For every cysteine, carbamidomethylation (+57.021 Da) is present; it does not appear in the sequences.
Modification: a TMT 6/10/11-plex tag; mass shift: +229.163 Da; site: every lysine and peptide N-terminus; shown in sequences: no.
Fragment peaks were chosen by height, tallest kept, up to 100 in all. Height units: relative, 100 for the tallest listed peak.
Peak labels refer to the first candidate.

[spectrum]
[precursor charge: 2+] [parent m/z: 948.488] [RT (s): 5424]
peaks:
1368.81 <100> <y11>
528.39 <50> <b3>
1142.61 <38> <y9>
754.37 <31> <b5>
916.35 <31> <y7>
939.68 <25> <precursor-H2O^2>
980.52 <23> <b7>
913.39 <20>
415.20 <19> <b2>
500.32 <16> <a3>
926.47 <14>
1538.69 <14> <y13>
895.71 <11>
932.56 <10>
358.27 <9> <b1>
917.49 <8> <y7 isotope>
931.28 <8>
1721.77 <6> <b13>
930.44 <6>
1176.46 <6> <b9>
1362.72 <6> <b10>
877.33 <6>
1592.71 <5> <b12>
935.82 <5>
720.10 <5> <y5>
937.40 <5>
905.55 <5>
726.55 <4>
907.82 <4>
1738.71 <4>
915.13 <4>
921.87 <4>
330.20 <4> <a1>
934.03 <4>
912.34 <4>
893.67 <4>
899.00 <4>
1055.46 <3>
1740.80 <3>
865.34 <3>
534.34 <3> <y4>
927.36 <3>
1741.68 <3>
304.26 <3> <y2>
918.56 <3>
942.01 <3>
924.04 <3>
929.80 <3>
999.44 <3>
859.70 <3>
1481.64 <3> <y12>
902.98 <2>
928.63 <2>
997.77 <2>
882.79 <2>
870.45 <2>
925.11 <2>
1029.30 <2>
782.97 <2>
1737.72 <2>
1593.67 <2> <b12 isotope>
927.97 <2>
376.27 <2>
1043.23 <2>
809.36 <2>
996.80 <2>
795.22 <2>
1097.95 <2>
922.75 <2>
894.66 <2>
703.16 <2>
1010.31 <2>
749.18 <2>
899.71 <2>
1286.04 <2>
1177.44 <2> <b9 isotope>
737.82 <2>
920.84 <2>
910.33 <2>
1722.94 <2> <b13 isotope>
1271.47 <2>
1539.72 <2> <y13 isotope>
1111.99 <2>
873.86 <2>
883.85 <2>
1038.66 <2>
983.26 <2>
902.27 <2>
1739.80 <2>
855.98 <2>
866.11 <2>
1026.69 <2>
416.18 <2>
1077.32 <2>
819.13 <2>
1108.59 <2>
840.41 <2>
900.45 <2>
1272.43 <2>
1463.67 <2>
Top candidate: QGLPEPEPVWTEER
P(correct): 0.99
Modified residues: only the fixed ones | Molecular formula: C82[13C]4H131N20[15N]O27 | Calculated monoisotopic mass: 1894.9628 Da | Explained intensity: 63% | Protein's organism: Mus musculus | Precursor neutral mass: 1894.961 Da | Stretches of unproven order: P4-E5, P6-E7, P8-V9, T11-E12

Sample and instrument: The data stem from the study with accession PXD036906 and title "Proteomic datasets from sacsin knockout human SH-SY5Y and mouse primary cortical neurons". Sample: Mus musculus. Enzyme used for proteolysis: trypsin. Fragmentation | CID. Fragment tolerance: 0.5 m/z.